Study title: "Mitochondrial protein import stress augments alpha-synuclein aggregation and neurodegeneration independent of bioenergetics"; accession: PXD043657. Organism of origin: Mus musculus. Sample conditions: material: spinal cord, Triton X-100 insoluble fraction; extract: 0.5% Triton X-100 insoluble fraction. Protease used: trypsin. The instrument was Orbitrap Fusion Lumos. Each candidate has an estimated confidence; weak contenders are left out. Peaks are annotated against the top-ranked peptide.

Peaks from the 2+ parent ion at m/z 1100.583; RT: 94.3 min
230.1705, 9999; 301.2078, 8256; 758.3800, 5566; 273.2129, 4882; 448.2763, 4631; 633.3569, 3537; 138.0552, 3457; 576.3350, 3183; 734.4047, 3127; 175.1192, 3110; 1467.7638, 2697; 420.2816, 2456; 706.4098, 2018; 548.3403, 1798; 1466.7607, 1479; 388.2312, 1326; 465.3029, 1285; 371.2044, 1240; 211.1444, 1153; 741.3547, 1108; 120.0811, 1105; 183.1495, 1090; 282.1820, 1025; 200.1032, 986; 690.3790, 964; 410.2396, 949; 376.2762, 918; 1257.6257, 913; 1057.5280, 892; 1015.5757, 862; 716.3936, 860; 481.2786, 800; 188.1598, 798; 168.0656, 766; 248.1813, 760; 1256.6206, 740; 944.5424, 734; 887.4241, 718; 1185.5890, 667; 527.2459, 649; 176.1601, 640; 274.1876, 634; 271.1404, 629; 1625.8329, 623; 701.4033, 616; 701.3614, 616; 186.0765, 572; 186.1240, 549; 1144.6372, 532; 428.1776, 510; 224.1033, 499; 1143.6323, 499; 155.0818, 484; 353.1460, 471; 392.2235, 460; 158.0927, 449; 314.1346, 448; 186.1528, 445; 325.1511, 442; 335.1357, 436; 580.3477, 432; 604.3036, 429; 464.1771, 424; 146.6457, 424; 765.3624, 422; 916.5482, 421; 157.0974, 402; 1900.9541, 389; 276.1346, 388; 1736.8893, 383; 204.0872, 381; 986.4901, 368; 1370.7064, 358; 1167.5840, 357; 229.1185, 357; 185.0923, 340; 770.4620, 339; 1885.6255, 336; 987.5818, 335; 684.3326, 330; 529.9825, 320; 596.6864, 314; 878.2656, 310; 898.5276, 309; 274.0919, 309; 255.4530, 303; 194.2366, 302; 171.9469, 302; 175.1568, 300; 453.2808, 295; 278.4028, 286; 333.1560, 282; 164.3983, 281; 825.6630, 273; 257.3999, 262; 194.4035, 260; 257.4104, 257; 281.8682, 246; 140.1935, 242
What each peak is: 120.0811 immonium F | 155.0818 int(GP) | 157.0974 int(PS-CO) | 158.0927 y1-NH3 | 175.1192 y1 | 183.1495 int(PL-CO) | 185.0923 int(PS) | 200.1032 int(AQ) | 211.1444 int(PL) | 229.1185 int(VE) | 230.1705 cleaved tag | 271.1404 int(AQA) | 273.2129 a1 | 274.1876 y2 | 276.1346 int(FQ) | 282.1820 int(PLA) | 301.2078 b1 | 314.1346 int(PSE) | 333.1560 int(FQG) | 371.2044 y3-NH3 | 388.2312 y3 | 410.2396 int(PLAQ) | 420.2816 a2 | 428.1776 int(PSEN) | 448.2763 b2 | 481.2786 int(PLAQA) | 527.2459 int(PSENV) | 548.3403 a3 | 576.3350 b3 | 580.3477 int(PLAQAV) | 604.3036 y5 | 633.3569 b4 | 684.3326 y6-NH3 | 701.3614 y6 | 706.4098 a5 | 716.3936 b5-H2O | 734.4047 b5 | 741.3547 y7-NH3 | 758.3800 y7 | 887.4241 y8 | 916.5482 a7 | 944.5424 b7 | 986.4901 y9 | 987.5818 a8 | 1015.5757 b8 | 1057.5280 y10 | 1143.6323 b9 | 1144.6372 b9 isotope | 1167.5840 y11-H2O | 1185.5890 y11 | 1256.6206 y12 | 1257.6257 y12 isotope | 1466.7607 y14
Assignment: [TMT6plex]-AFQGTPLAQAVEGPSENVR (99%)
Explained intensity: 76%
Cleavages seen: 16 of 18
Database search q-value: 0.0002
Source protein: Cytochrome b-c1 complex subunit 1, mitochondrial (Uqcrc1, Q9CZ13)
Species: Mus musculus
Residues whose order the peaks leave open: P6-L7, S15-E16